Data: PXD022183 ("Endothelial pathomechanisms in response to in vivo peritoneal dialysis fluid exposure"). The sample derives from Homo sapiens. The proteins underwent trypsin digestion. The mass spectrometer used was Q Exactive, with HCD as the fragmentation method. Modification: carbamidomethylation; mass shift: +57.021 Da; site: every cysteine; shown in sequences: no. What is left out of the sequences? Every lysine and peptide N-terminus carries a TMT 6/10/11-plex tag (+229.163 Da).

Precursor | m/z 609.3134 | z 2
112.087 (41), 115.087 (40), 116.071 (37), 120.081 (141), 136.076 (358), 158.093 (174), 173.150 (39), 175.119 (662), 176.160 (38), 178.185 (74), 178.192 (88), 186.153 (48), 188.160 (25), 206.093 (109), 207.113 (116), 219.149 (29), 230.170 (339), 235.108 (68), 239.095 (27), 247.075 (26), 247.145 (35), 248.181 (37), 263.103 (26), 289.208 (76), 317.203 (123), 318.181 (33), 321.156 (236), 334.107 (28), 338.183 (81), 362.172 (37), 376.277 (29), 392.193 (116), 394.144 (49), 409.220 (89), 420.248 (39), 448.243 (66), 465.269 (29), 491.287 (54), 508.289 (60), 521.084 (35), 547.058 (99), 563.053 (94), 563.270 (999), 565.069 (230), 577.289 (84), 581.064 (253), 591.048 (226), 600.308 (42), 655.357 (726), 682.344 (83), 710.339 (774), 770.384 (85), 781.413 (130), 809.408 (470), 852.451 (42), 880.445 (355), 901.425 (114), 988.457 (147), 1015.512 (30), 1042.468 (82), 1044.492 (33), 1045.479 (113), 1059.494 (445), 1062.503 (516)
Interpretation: SMDFVAYR, probability 0.99
Modifications: only the fixed ones
Monoisotopic mass: 1216.6113 Da
Explained intensity: 69%
Backbone bonds with an ion: 7 of 7
Protein's organism: Homo sapiens
Measured neutral mass: 1216.612 Da
Cleavage: one end was not made by the enzyme
Peaks accounted for: immonium R-17 at 112.087; immonium F at 120.081; immonium Y at 136.076; y(1)-17 at 158.093; y(1) at 175.119; int. AY-28 at 207.113; int. FV-28 at 219.149; whole tag at 230.170; int. AY at 235.108; int. MD at 247.075; int. FV at 247.145; int. DF at 263.103; a(1) at 289.208; b(1) at 317.203; int. FVA at 318.181; y(2)-17 at 321.156; y(2) at 338.183; int. DFV at 362.172; y(3)-17 at 392.193; int. MDF at 394.144; y(3) at 409.220; a(2) at 420.248; b(2) at 448.243; y(4) at 508.289; b(3) at 563.270; precursor-18^2 at 600.308; y(5) at 655.357; a(4) at 682.344; b(4) at 710.339; y(6) at 770.384; a(5) at 781.413; b(5) at 809.408; a(6) at 852.451; b(6) at 880.445; y(7) at 901.425